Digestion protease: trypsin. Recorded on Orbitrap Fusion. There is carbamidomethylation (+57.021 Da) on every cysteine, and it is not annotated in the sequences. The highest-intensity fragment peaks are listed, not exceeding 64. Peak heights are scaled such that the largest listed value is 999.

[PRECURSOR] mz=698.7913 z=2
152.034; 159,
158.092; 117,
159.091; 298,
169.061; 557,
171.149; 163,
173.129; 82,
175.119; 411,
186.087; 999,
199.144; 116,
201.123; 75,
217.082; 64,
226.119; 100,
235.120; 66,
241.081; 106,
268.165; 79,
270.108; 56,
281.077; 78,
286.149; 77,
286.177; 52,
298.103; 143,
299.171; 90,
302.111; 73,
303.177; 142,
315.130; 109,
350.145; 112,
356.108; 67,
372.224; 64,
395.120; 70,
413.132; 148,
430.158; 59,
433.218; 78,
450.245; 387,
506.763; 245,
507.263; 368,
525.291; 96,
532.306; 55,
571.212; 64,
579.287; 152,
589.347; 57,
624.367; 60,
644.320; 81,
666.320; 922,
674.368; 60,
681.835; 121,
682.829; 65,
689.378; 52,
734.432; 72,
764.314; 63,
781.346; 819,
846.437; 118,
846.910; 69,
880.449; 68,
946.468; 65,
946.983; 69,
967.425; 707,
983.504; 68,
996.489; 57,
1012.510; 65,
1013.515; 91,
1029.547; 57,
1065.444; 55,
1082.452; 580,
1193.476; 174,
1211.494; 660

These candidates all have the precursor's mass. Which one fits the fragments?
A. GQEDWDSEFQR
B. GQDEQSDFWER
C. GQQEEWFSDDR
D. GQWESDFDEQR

A

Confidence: almost certain
Interpreted peaks:
158.092,a(2)+
159.091,imm. W
169.061,b(2)-NH3+
175.119,y(1)+
186.087,b(2)+
217.082,int SE
286.149,y(2)-NH3+
298.103,b(3)-NH3+
302.111,int DW
303.177,y(2)+
315.130,b(3)+
413.132,b(4)-NH3+
430.158,b(4)+
433.218,y(3)-NH3+
450.245,y(3)+
579.287,y(4)+
666.320,y(5)+
764.314,y(6)-NH3+
781.346,y(6)+
967.425,y(7)+
1082.452,y(8)+
1193.476,y(9)-H2O+
1211.494,y(9)+